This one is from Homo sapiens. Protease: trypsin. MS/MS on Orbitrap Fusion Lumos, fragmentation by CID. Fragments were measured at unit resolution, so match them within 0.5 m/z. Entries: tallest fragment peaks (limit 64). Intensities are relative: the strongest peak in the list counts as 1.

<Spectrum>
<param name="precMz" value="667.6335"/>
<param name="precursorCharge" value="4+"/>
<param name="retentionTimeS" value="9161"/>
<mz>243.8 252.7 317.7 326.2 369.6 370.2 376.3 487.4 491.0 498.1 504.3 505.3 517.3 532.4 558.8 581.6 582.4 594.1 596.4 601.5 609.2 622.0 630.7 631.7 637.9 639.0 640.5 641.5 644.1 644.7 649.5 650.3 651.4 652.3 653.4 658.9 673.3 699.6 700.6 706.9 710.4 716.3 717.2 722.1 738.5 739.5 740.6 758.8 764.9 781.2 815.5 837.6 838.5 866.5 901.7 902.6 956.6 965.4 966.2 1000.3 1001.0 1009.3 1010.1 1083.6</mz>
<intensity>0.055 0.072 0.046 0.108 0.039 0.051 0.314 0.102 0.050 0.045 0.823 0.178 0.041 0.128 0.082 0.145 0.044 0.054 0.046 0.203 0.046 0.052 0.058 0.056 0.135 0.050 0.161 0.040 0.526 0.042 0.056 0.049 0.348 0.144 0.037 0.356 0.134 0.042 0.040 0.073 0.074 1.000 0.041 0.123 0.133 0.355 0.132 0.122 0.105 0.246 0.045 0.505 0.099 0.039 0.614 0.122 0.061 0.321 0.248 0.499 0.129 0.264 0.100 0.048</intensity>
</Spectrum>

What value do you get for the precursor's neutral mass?
2666.505 Da, calculated as (m/z − 1.00728) × 4.

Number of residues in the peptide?
19 residues.

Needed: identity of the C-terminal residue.
Lysine [K].

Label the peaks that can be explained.
ion	m/z
b11^2	716.3
y2	504.3
b14^2	901.7
b13^2	837.6
b16-H2O^2	1000.3
b10^2	658.9
b5	739.5
y3	651.4
b15^2 or y14^2	965.4
y1	376.3
b16^2	1009.3
b12^2	781.2
y2 iso1	505.3
b4	640.5
b9-H2O^2	581.6
y3 iso1	652.3
y4	738.5
b5 iso1	740.6
y3^2	326.2
y2-NH3	487.4
y2^2	252.7
b4 iso1	641.5
y5	866.5

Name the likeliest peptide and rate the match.
(tmt)-ILALVPETIHDELQQSFQK(tmt), 0.99

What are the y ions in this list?
y1, y2, y3, y4 and y5.

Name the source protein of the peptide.
DNA primase small subunit (PRIM1, P49642), residues 243 to 261.

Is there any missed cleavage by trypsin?
Missed sites: 0.